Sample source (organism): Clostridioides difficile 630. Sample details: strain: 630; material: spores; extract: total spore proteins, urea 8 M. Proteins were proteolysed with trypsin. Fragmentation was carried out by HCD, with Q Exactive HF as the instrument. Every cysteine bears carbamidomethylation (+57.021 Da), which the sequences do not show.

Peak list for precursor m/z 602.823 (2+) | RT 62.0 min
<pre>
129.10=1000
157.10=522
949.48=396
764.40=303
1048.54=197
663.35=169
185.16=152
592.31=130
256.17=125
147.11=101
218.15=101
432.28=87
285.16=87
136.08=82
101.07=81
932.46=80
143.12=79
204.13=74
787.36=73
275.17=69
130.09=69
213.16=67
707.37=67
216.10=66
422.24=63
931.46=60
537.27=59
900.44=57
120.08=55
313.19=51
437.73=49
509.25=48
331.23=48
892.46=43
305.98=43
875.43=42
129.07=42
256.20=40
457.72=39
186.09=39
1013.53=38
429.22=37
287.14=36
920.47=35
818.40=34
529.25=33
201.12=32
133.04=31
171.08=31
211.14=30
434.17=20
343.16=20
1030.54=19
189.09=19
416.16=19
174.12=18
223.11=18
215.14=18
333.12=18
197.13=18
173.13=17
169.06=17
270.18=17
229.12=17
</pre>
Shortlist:
1) [+43.0058]-IVGQTACTIAK, probability 0.80
Observed mass: 1203.631 Da
Identified fragments: 101.07 -> imm. Q | 129.10 -> a1 | 130.09 -> y1-NH3 | 133.04 -> imm. C(cam) | 147.11 -> y1 | 157.10 -> b1 | 186.09 -> int(GQ) | 197.13 -> int(TI-H2O) | 201.12 -> y2-NH3 | 215.14 -> int(TI) | 218.15 -> y2 | 256.17 -> b2 | 285.16 -> int(VGQ) | 287.14 -> int(GQT) | 313.19 -> b3 | 331.23 -> y3 | 333.12 -> int(TAC) | 432.28 -> y4 | 434.17 -> int(TACT) | 437.73 -> y8-H2O++ | 592.31 -> y5 | 663.35 -> y6 | 764.40 -> y7 | 875.43 -> y8-NH3 | 892.46 -> y8 | 931.46 -> y9-H2O | 932.46 -> y9-NH3 | 949.48 -> y9 | 1030.54 -> y10-H2O | 1048.54 -> y10